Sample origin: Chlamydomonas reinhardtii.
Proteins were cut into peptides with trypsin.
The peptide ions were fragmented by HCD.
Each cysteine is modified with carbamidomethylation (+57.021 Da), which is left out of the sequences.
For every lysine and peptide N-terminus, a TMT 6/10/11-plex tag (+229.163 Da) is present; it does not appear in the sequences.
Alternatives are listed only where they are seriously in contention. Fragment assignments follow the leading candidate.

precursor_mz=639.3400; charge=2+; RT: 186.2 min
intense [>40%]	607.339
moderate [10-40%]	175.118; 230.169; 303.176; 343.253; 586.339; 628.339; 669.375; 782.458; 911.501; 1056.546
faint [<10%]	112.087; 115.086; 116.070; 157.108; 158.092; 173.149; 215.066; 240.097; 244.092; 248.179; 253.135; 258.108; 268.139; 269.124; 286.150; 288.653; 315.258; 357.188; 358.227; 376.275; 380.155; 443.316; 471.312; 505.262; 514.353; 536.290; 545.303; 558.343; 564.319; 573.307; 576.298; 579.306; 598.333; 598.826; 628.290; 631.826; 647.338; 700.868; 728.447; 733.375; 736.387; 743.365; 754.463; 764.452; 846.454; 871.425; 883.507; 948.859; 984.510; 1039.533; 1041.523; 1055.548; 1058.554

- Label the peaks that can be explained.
  175.118 (y1 +R), 303.176 (y2 +Q), 545.303 (y4 +IE), 343.253 (b1 +L), 471.312 (b2 +Q), 586.339 (b3 +D), 733.375 (b4 +M[Oxidation]), 846.454 (b5 +I), 157.108 (y1-H2O), 158.092 (y1-NH3), 286.150 (y2-NH3), 628.339 (y5-CH4SO), 743.365 (y6-CH4SO), 871.425 (y7-CH4SO), 669.375 (b4-CH4SO), 782.458 (b5-CH4SO), 911.501 (b6-CH4SO), 315.258 (a1), 443.316 (a2), 558.343 (a3), 607.339 (p-CH4SO^2), 112.087 (R-NH3 immonium), 230.169 (whole tag)

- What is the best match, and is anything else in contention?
  LQDM[Oxidation]IEQR
Confidence: almost certain, 99%

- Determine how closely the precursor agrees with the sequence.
  The theoretical m/z is 639.3397, which gives an error of +0.5 ppm.

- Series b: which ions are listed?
  b1, b2, b3, b4 and b5.

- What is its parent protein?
  Dynein-1-alpha heavy chain, flagellar inner arm I1 complex (DHC1, Q9SMH3), residues 996 to 1003; it is shared, with other genes numbering 1.